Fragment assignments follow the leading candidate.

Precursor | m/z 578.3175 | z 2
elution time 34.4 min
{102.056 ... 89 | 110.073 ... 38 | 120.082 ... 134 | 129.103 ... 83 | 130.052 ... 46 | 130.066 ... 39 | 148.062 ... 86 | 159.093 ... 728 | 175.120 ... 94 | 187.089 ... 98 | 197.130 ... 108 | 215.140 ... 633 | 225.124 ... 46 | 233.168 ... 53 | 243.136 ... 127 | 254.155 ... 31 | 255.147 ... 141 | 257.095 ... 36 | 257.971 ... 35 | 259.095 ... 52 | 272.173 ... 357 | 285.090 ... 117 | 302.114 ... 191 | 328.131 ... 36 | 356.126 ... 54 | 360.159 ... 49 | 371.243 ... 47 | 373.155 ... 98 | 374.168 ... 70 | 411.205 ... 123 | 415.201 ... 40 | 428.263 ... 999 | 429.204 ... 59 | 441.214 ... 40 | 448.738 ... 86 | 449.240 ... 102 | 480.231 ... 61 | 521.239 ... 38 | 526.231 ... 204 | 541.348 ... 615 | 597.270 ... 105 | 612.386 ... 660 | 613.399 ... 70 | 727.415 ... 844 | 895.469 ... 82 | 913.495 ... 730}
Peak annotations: [(175.120, "y1"), (272.173, "y2"), (371.243, "y3"), (428.263, "y4"), (541.348, "y5"), (612.386, "y6"), (727.415, "y7"), (913.495, "y8"), (243.136, "b2"), (255.147, "y2-NH3"), (448.738, "y8-NH3++"), (225.124, "b2-H2O"), (411.205, "b3-H2O"), (526.231, "b4-H2O"), (597.270, "b5-H2O"), (102.056, "a1"), (215.140, "a2"), (197.130, "int. VP"), (302.114, "int. WD"), (373.155, "int. WDA"), (415.201, "int. LWD"), (159.093, "immonium W")]
Hits:
* ELWDAIGVPR, probability 99%
Elemental formula: C53H82N14O15
Theoretical neutral mass: 1154.6084 Da
Neutral mass: 1154.620 Da
Specificity: one end was not made by the enzyme
Order not fixed by the main ion series: E1-L2

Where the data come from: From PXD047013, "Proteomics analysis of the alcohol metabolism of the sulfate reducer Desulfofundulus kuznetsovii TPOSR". Biological source: Desulfofundulus sp. TPOSR. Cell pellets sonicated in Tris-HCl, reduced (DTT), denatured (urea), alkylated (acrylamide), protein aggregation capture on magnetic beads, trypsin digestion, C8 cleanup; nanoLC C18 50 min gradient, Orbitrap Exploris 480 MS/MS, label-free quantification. Experimental condition: strain: TPOSR (DSM 110707); genome: GCF_011393055.1; material: cells; time: mid-exponential phase. Protein digestion was performed with trypsin. Note that the data were acquired on Orbitrap Exploris 480 with HCD fragmentation.